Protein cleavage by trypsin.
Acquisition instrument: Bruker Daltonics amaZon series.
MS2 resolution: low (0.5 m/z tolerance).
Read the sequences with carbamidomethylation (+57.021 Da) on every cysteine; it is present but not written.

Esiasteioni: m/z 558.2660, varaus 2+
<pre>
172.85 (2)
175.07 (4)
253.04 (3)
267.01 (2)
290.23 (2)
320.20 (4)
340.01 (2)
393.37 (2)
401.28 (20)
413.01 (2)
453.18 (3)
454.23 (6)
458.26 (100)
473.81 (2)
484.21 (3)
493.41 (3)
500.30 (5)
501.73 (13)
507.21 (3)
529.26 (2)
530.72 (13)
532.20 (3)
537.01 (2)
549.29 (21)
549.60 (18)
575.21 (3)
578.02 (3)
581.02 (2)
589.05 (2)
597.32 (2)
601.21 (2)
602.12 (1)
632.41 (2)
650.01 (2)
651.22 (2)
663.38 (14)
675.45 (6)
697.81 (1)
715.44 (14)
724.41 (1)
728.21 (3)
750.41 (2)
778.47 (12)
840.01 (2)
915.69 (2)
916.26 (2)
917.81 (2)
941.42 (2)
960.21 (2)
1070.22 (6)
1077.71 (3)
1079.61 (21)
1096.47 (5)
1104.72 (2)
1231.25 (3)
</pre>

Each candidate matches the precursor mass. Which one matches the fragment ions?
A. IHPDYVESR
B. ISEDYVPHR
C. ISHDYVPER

C fits best.

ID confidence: 99%
Assignments: {"175.07": "y1", "401.28": "y3", "500.30": "y4", "663.38": "y5", "778.47": "y6", "458.26": "y7^2", "501.73": "y8^2", "453.18": "b4", "715.44": "b6", "941.42": "b8", "320.20": "b3-H2O", "549.29": "prec-H2O^2"}